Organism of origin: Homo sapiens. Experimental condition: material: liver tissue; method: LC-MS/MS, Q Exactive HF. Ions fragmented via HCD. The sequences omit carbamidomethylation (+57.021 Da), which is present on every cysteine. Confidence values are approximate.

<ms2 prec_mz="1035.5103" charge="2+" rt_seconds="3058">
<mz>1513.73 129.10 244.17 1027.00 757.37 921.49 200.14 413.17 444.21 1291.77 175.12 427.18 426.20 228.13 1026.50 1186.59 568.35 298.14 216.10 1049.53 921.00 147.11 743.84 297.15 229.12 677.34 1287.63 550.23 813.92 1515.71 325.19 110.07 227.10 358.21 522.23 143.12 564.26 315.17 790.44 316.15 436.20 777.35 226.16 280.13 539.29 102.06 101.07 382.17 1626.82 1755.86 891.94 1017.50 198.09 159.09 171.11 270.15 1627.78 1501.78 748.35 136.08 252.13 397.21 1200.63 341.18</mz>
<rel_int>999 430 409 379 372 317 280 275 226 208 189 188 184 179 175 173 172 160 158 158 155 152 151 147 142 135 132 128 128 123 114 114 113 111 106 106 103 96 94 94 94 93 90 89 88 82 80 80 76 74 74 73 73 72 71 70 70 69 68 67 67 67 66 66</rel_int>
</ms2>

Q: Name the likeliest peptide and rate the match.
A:
#1 QSVELPETHQMLLQTCR (0.99)

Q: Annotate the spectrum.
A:
a1: 101.07
imm(E): 102.06
imm(H): 110.07
y1: 175.12
b2-H2O: 198.09
b2: 216.10
int PE: 227.10
int VE: 229.12
b3-H2O: 297.15
b3-NH3: 298.14
b3: 315.17
int SVE: 316.15
b4-H2O: 426.20
b4-NH3: 427.18
y3: 436.20
b4: 444.21
b5-H2O: 539.29
y4: 564.26
y5: 677.34
y12++: 757.37
y13++: 813.92
parent-H2O++: 1026.50
parent-NH3++: 1027.00
y8: 1049.53
y9: 1186.59
y10: 1287.63
y12: 1513.73
y13: 1626.82
y14: 1755.86